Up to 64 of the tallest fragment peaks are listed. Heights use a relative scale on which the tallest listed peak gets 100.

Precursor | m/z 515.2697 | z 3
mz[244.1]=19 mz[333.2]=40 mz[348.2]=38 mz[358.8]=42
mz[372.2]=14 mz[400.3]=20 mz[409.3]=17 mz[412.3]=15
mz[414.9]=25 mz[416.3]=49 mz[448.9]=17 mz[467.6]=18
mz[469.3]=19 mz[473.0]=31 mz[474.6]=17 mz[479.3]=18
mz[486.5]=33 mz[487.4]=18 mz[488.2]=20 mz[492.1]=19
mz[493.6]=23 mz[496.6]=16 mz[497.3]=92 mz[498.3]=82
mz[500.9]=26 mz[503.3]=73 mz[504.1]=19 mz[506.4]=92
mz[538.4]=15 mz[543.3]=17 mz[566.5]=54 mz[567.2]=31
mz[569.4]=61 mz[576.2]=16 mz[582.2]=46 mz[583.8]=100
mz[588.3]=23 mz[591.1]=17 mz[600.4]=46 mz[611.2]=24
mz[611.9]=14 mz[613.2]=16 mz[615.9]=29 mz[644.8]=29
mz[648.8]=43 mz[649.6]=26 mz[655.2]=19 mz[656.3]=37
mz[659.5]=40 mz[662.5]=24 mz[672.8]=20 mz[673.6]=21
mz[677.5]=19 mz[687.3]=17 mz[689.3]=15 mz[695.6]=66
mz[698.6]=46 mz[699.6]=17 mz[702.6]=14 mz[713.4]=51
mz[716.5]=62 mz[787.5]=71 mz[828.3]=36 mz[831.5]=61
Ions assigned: 358.8: y6++; 412.3: b3+; 414.9: b7++; 416.3: y7++; 473.0: y8++; 488.2: b8++; 567.2: y10++; 569.4: y5+; 588.3: b10++; 600.4: b5+; 644.8: b11++; 689.3: y12++; 695.6: b12++; 713.4: b6+; 716.5: y6+; 828.3: b7+; 831.5: y7+
Peptide candidates: {"R[Label:13C(6)15N(4)]NMTSLDFAEITK[Label:13C(6)15N(2)]": "near certain"}
Monoisotopic mass: 1542.7831 Da
Precursor error: +2.7 ppm
Explained intensity: 31%
Bonds covered: 9 of 12
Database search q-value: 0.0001
Organism: Staphylococcus aureus
Observed mass: 1542.787 Da
Order not fixed by the main ion series: N2-M3, T4-S5, A9-E10

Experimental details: The sample under study is from Staphylococcus aureus subsp. aureus str. Newman. Digestion was done with trypsin. Ion dissociation was performed by CID. Fragment masses are of low resolution, good to about 0.5 m/z.